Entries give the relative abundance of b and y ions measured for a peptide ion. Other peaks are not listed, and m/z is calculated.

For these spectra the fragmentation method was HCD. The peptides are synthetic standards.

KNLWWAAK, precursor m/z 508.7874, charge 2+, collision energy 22
147.113 ; intensité 230 y1
218.150 ; intensité 80 y2
289.187 ; intensité 60 y3
356.229 ; intensité 20 b3
475.266 ; intensité 90 y4
542.309 ; intensité 30 b4
661.346 ; intensité 230 y5
728.388 ; intensité 40 b5
774.430 ; intensité 210 y6
799.425 ; intensité 120 b6
870.462 ; intensité 310 b7
888.473 ; intensité 1000 y7

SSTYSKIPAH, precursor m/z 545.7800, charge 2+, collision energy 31
156.077 ; intensité 910 y1
175.071 ; intensité 150 b2
227.114 ; intensité 100 y2
276.119 ; intensité 90 b3
324.167 ; intensité 1000 y3
326.692 ; intensité 50 y6^2
408.224 ; intensité 220 y7^2
437.251 ; intensité 190 y4
439.182 ; intensité 60 b4
458.748 ; intensité 540 y8^2
502.264 ; intensité 190 y9^2
526.214 ; intensité 60 b5
565.346 ; intensité 130 y5
652.378 ; intensité 440 y6
654.309 ; intensité 80 b6
767.393 ; intensité 250 b7
815.441 ; intensité 310 y7
916.489 ; intensité 120 y8
935.483 ; intensité 230 b9

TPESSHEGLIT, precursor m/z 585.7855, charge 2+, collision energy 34
120.066 ; intensité 350 y1
199.108 ; intensité 280 b2
233.150 ; intensité 260 y2
320.140 ; intensité 50 b6^2
328.150 ; intensité 60 b3
384.662 ; intensité 160 b7^2
413.172 ; intensité 1000 b8^2
415.182 ; intensité 20 b4
469.714 ; intensité 320 b9^2
502.214 ; intensité 10 b5
526.256 ; intensité 50 b10^2
535.262 ; intensité 90 y10^2
639.273 ; intensité 50 b6
669.357 ; intensité 20 y6
756.389 ; intensité 10 y7
768.316 ; intensité 70 b7
825.337 ; intensité 300 b8
843.421 ; intensité 40 y8
938.421 ; intensité 440 b9
972.463 ; intensité 50 y9
1051.505 ; intensité 50 b10
1069.516 ; intensité 20 y10

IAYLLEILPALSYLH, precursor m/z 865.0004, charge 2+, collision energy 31
156.077 ; intensité 330 y1
185.128 ; intensité 130 b2
269.161 ; intensité 140 y2
348.192 ; intensité 800 b3
432.224 ; intensité 120 y3
461.276 ; intensité 340 b4
519.256 ; intensité 190 y4
574.360 ; intensité 120 b5
632.340 ; intensité 130 y5
703.403 ; intensité 400 b6
800.430 ; intensité 1000 y7
816.487 ; intensité 150 b7
913.514 ; intensité 440 y8
1026.598 ; intensité 240 y9
1155.641 ; intensité 380 y10
1268.725 ; intensité 300 y11

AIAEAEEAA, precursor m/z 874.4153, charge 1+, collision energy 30
161.092 ; intensité 132 y2
185.128 ; intensité 717 b2
256.166 ; intensité 830 b3
290.135 ; intensité 151 y3
385.208 ; intensité 1000 b4
456.245 ; intensité 585 b5
585.288 ; intensité 528 b6
714.330 ; intensité 434 b7
785.368 ; intensité 132 b8

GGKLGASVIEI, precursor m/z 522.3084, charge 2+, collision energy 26
132.102 ; intensité 419 y1
261.145 ; intensité 302 y2
335.698 ; intensité 70 b8^2
356.229 ; intensité 81 b4
374.229 ; intensité 105 y3
392.240 ; intensité 140 b9^2
413.251 ; intensité 35 b5
456.761 ; intensité 174 b10^2
484.288 ; intensité 163 b6
571.320 ; intensité 81 b7
670.388 ; intensité 988 b8
783.472 ; intensité 1000 b9
801.472 ; intensité 23 y8
912.515 ; intensité 686 b10

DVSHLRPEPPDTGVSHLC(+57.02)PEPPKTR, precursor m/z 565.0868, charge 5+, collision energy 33
175.119 ; intensité 100 y1
215.103 ; intensité 150 b2
251.161 ; intensité 120 y4^2
276.167 ; intensité 80 y2
299.687 ; intensité 960 y5^2
302.135 ; intensité 20 b3
354.693 ; intensité 80 b6^2
403.219 ; intensité 20 b7^2
404.262 ; intensité 120 y3
412.217 ; intensité 70 y10^3
412.735 ; intensité 100 y7^2
415.207 ; intensité 10 b11^3
439.194 ; intensité 60 b4
441.228 ; intensité 40 y11^3
467.741 ; intensité 190 b8^2
474.250 ; intensité 20 y12^3
492.750 ; intensité 110 y8^2
493.258 ; intensité 90 y13^3
501.314 ; intensité 880 y4
516.267 ; intensité 170 b9^2
526.940 ; intensité 30 y14^3
529.930 ; intensité 20 b15^3
549.292 ; intensité 50 y9^2
552.278 ; intensité 40 b5
564.793 ; intensité 120 b10^2
575.617 ; intensité 130 b16^3
597.633 ; intensité 40 y16^3
598.367 ; intensité 1000 y5
613.311 ; intensité 120 b17^3
617.822 ; intensité 90 y10^2
622.307 ; intensité 240 b11^2
629.984 ; intensité 130 y17^3
661.338 ; intensité 160 y11^2
666.655 ; intensité 370 b18^3
672.831 ; intensité 50 b12^2
701.341 ; intensité 240 b13^2
705.349 ; intensité 20 y19^3
708.379 ; intensité 90 b6
710.872 ; intensité 20 y12^2
739.383 ; intensité 60 y13^2
742.020 ; intensité 80 b20^3
750.876 ; intensité 60 b14^2
757.383 ; intensité 30 y20^3
789.906 ; intensité 60 y14^2
794.392 ; intensité 80 b15^2
795.078 ; intensité 60 y21^3
805.432 ; intensité 40 b7
824.462 ; intensité 350 y7
847.420 ; intensité 70 y15^2
849.420 ; intensité 50 b23^3
862.921 ; intensité 60 b16^2
895.946 ; intensité 80 y16^2
919.463 ; intensité 30 b17^2
934.474 ; intensité 130 b8
944.473 ; intensité 40 y17^2
984.493 ; intensité 150 y8
999.479 ; intensité 20 b18^2
1097.577 ; intensité 60 y9
1243.607 ; intensité 10 b11

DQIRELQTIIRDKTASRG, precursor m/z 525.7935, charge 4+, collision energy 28
244.093 ; intensité 240 b2
246.132 ; intensité 30 y5^2
310.180 ; intensité 30 y6^2
319.172 ; intensité 30 y3
321.664 ; intensité 30 b5^2
357.177 ; intensité 20 b3
372.888 ; intensité 40 y10^3
378.206 ; intensité 30 b6^2
390.210 ; intensité 60 y4
406.570 ; intensité 70 y11^3
442.235 ; intensité 110 b7^2
445.744 ; intensité 30 y8^2
449.256 ; intensité 70 y12^3
491.257 ; intensité 50 y5
502.286 ; intensité 350 y9^2
513.278 ; intensité 60 b4
558.828 ; intensité 270 y10^2
581.999 ; intensité 220 y15^3
609.352 ; intensité 1000 y11^2
619.352 ; intensité 30 y6
619.694 ; intensité 660 y16^3
642.321 ; intensité 150 b5
662.380 ; intensité 30 y17^3
673.381 ; intensité 290 y12^2
741.407 ; intensité 30 b12^2
755.405 ; intensité 160 b6
805.455 ; intensité 60 b13^2
883.463 ; intensité 50 b7

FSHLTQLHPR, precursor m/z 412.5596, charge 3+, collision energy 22
175.119 ; intensité 77 y1
205.119 ; intensité 103 y3^2
235.108 ; intensité 180 b2
261.661 ; intensité 51 y4^2
272.172 ; intensité 641 y2
325.690 ; intensité 51 y5^2
357.682 ; intensité 26 b6^2
372.167 ; intensité 154 b3
376.214 ; intensité 256 y6^2
409.231 ; intensité 436 y3
414.224 ; intensité 26 b7^2
432.756 ; intensité 539 y7^2
482.754 ; intensité 180 b8^2
485.251 ; intensité 51 b4
501.286 ; intensité 1000 y8^2
522.315 ; intensité 180 y4
544.802 ; intensité 462 y9^2
586.298 ; intensité 51 b5
650.373 ; intensité 103 y5
714.357 ; intensité 154 b6
751.421 ; intensité 154 y6
827.441 ; intensité 128 b7
864.505 ; intensité 77 y7

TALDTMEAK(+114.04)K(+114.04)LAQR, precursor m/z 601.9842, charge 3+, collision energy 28
173.092 ; intensité 370 b2
175.119 ; intensité 100 y1
286.176 ; intensité 50 b3
303.178 ; intensité 70 y2
365.222 ; intensité 10 y5^2
374.215 ; intensité 170 y3
401.203 ; intensité 30 b4
486.291 ; intensité 20 y6^2
487.299 ; intensité 140 y4
521.809 ; intensité 60 y7^2
586.331 ; intensité 80 y8^2
651.851 ; intensité 120 y9^2
659.327 ; intensité 130 b10^2
702.375 ; intensité 260 y10^2
729.437 ; intensité 130 y5
751.388 ; intensité 70 b12^2
759.888 ; intensité 530 y11^2
816.430 ; intensité 1000 y12^2
851.949 ; intensité 100 y13^2
971.574 ; intensité 60 y6
1042.612 ; intensité 80 y7
1171.654 ; intensité 60 y8

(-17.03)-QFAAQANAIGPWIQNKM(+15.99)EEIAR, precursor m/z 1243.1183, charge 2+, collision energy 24
175.119 ; intensité 130 y1
246.156 ; intensité 70 y2
330.145 ; intensité 60 b3
359.240 ; intensité 60 y3
401.182 ; intensité 140 b4
488.283 ; intensité 70 y4
529.241 ; intensité 240 b5
600.278 ; intensité 270 b6
617.325 ; intensité 40 y5
714.321 ; intensité 130 b7
764.361 ; intensité 70 y6
765.890 ; intensité 80 y12^2
785.358 ; intensité 1000 b8
794.401 ; intensité 160 y13^2
850.943 ; intensité 130 y14^2
886.462 ; intensité 40 y15^2
892.456 ; intensité 30 y7
898.442 ; intensité 180 b9
943.483 ; intensité 80 y16^2
955.463 ; intensité 60 b10
979.002 ; intensité 50 y17^2
1006.499 ; intensité 100 y8
1043.031 ; intensité 70 y18^2
1078.549 ; intensité 30 y19^2
1114.068 ; intensité 30 y20^2
1134.557 ; intensité 130 y9
1247.641 ; intensité 50 y10
1530.773 ; intensité 140 y12
1587.795 ; intensité 400 y13
1700.879 ; intensité 60 y14
1771.916 ; intensité 40 y15

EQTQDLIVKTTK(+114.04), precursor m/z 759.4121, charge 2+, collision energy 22
258.108 ; intensité 250 b2
261.156 ; intensité 430 y1
362.203 ; intensité 280 y2
463.251 ; intensité 320 y3
591.346 ; intensité 780 y4
630.862 ; intensité 260 y10^2
690.414 ; intensité 1000 y5
715.326 ; intensité 250 b6
803.499 ; intensité 610 y6
828.410 ; intensité 250 b7
916.583 ; intensité 390 y7
927.478 ; intensité 220 b8
1031.609 ; intensité 450 y8
1156.621 ; intensité 150 b10
1257.668 ; intensité 260 b11
1260.716 ; intensité 430 y10

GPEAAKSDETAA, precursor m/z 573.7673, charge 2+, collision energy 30
155.081 ; intensité 580 b2
161.092 ; intensité 1000 y2
262.140 ; intensité 90 y3
284.124 ; intensité 620 b3
355.161 ; intensité 350 b4
426.198 ; intensité 370 b5
443.201 ; intensité 120 b9^2
493.725 ; intensité 420 b10^2
554.293 ; intensité 200 b6
721.336 ; intensité 230 y7
756.352 ; intensité 270 b8
792.373 ; intensité 290 y8
863.411 ; intensité 370 y9
885.395 ; intensité 490 b9
986.443 ; intensité 800 b10
992.453 ; intensité 260 y10
1057.480 ; intensité 190 b11

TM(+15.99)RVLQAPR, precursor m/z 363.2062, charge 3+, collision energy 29
136.589 ; intensité 80 y2^2
172.108 ; intensité 30 y3^2
175.119 ; intensité 710 y1
203.099 ; intensité 40 b3^2
252.634 ; intensité 40 b4^2
272.172 ; intensité 780 y2
343.209 ; intensité 850 y3
405.191 ; intensité 240 b3
420.264 ; intensité 390 y7^2
471.267 ; intensité 1000 y4
493.782 ; intensité 210 y8^2
504.260 ; intensité 260 b4
584.352 ; intensité 210 y5
617.344 ; intensité 200 b5